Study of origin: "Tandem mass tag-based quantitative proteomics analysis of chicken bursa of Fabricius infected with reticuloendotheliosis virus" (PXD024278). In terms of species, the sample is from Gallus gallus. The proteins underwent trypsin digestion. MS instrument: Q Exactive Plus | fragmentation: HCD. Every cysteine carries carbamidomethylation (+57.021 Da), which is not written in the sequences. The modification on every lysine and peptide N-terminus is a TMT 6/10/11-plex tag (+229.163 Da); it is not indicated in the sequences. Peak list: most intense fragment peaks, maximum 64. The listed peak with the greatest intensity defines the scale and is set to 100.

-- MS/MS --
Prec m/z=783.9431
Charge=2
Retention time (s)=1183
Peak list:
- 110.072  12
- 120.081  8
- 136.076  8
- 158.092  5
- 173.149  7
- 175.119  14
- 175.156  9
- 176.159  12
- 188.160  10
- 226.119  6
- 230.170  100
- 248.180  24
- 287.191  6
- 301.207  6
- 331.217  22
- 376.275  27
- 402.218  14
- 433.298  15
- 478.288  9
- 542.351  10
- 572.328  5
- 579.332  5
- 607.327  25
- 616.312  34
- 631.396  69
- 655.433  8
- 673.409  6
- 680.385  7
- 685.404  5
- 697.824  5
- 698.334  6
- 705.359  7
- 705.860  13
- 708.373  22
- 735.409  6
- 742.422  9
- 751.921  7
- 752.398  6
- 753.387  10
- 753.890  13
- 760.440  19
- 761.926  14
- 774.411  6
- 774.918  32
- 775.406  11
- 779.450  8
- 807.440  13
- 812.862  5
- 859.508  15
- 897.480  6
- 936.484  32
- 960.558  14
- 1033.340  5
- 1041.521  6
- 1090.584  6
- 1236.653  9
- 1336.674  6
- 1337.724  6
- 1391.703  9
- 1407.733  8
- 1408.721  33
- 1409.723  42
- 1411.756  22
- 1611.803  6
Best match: TFETVEPTGK 0.99
Theoretical neutral mass: 1565.8707 Da; Matched intensity: 46%; Bonds covered: 8 of 9; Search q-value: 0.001; Species: Gallus gallus; Precursor neutral mass: 1565.872 Da; Residues the ladder does not order: P7-T8
Annotation: imm(F) (120.08) | intact tag (230.17) | b1+ (331.22) | y1+ (376.28) | y2+ (433.30) | b2+ (478.29) | a3+ (579.33) | b3+ (607.33) | y4+ (631.40) | a4+ (680.39) | b4+ (708.37) | y5-H2O+ (742.42) | y5+ (760.44) | a5+ (779.45) | b5+ (807.44) | y6+ (859.51) | b6+ (936.48) | y7+ (960.56) | y9+ (1236.65)